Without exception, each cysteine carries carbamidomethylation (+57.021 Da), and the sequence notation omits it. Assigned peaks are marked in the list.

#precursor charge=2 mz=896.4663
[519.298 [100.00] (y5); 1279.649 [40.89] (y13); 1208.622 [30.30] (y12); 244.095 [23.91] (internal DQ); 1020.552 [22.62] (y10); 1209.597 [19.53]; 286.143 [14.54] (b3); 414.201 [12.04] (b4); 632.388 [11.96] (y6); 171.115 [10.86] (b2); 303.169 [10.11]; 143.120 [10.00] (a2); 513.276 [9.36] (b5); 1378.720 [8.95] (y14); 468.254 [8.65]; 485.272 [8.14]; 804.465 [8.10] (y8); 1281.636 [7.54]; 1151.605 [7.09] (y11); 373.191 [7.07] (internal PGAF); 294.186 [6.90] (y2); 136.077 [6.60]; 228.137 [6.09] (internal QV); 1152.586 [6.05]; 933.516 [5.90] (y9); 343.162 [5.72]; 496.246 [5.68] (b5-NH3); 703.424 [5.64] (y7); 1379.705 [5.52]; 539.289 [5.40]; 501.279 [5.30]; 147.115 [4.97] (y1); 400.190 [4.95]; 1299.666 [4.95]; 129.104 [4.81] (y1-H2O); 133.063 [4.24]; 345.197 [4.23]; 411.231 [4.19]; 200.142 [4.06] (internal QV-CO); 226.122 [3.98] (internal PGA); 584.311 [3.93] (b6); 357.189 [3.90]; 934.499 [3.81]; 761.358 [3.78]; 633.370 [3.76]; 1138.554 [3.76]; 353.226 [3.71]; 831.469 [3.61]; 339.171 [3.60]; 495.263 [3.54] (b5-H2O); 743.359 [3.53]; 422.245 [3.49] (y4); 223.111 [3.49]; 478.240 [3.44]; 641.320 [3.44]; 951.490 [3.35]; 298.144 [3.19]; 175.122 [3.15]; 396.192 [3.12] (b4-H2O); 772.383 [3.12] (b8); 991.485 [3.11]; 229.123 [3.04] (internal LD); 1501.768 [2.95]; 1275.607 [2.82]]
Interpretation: GLDQVAGMSETALPGAFK [very high, 99%]
Mods: none | Bond coverage: 15 of 17 | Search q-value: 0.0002 | Taxon: Homo sapiens | Precursor neutral mass: 1790.918 Da | Termini: one end was not made by the enzyme

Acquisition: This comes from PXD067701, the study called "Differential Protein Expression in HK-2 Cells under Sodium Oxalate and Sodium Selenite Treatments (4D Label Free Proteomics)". The material is from Homo sapiens. Experimental condition: strain: HK-2; material: cells. Proteins were subjected to digestion with trypsin. The spectra come from Q Exactive, and fragmentation was by HCD.